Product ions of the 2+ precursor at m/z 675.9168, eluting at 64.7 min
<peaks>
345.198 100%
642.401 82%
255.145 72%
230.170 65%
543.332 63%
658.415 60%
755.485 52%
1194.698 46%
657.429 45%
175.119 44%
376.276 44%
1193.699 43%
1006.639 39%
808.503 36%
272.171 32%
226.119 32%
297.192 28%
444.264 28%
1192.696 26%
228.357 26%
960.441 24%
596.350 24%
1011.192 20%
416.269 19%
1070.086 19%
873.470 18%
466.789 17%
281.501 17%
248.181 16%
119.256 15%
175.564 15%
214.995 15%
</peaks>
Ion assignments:
y1 +R: 175.119
y2 +P: 272.171
y6: 596.350
y8 +VI: 808.503
y10 +VV: 1006.639
b1 +[+229.1629]-D: 345.198
b2 +V: 444.264
b3 +V: 543.332
b4 +V: 642.401
b5 +I: 755.485
y2-17: 255.145
a2: 416.269
int. PAG: 226.119
cleaved tag: 230.170
Interpretation: [+229.1629]-DVVVIPAGVPR (prob. 99%)
Modifications: a TMT 6/10/11-plex tag on the N-terminus
Calculated monoisotopic mass: 1349.8234 Da
Explained intensity: 58%
Cleavages seen: 7 of 10
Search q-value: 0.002
Protein: Malate dehydrogenase, mitochondrial (MDH2, A0A5F9CN88)
Neutral mass: 1349.819 Da
Termini: one end was not made by the enzyme

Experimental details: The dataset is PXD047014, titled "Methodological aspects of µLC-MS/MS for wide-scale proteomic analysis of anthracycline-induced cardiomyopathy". The sample was taken from Oryctolagus cuniculus. Conditions of this sample: strain: New Zealand White; material: left ventricular myocardium; tmt channels: daunorubicin-treated and saline control, 3 animals each. Proteins were cut into peptides with trypsin. Setup: Q Exactive, HCD.